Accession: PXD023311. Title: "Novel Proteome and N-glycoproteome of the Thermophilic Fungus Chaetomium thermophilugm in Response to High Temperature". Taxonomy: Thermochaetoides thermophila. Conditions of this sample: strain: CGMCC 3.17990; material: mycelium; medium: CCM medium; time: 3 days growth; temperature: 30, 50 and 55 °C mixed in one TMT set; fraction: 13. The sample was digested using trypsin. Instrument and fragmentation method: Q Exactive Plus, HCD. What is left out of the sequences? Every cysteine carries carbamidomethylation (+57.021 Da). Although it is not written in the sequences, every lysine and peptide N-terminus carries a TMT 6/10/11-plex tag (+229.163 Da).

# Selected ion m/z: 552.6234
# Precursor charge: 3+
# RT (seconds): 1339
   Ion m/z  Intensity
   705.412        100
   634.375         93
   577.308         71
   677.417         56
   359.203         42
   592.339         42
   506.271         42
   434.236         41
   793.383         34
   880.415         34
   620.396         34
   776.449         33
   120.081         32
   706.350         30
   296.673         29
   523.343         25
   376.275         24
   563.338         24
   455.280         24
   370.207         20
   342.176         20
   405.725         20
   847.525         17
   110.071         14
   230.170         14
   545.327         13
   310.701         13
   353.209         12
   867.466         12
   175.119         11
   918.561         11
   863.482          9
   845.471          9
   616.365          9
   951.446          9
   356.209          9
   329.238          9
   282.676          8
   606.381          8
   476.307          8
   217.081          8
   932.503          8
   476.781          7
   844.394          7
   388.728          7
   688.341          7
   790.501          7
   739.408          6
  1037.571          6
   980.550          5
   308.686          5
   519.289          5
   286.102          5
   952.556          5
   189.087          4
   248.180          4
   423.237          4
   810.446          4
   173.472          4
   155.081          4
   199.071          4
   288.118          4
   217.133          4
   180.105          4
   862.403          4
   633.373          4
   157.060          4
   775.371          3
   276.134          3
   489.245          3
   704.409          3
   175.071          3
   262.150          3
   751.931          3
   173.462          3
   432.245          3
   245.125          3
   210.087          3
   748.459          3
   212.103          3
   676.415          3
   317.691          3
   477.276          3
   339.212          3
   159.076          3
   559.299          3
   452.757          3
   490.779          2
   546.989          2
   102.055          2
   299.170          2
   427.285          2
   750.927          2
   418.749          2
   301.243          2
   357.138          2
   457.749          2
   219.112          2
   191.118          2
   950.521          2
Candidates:
1) VFSAAASSEAFPSR (confident)
Modified residues: only the fixed ones; Calculated mass: 1654.8518 Da; Intensity explained: 61%; Bond coverage: 13 of 13; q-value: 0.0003; From protein: Mitochondrial protein (CTHT_0016250, G0S276); Protein positions: 282-295; Taxon: Chaetomium thermophilum; Neutral mass: 1654.848 Da; Order taken from the database: none
Fragment assignments:
y1 +R	175.119
y2 +S	262.150
y3 +P	359.203
y3++	180.105
y4 +F	506.271
y5 +A	577.308
y6 +E	706.350
y7 +S	793.383
y8 +S	880.415
y9 +A	951.446
b1 +V	329.238
b2 +F	476.307
b3 +S	563.338
b4 +A	634.375
b5 +A	705.412
b6 +A	776.449
b7 +S	863.482
b8 +S	950.521
y2-NH3	245.125
y3-NH3	342.176
y4-NH3	489.245
y5-H2O	559.299
y6-H2O	688.341
y7-H2O	775.371
y8-H2O	862.403
b3-H2O	545.327
b4-H2O	616.365
b7-H2O	845.471
b8-H2O	932.503
a1	301.243
a4	606.381
a5	677.417
a6	748.459
internal SS-H2O	157.060
internal SA	159.076
internal SS	175.071
internal SE-CO	189.087
internal AF-CO	191.118
internal SE-H2O	199.071
internal SE	217.081
internal AF	219.112
internal SEA	288.118
immonium E	102.055
immonium F	120.081
intact tag	230.170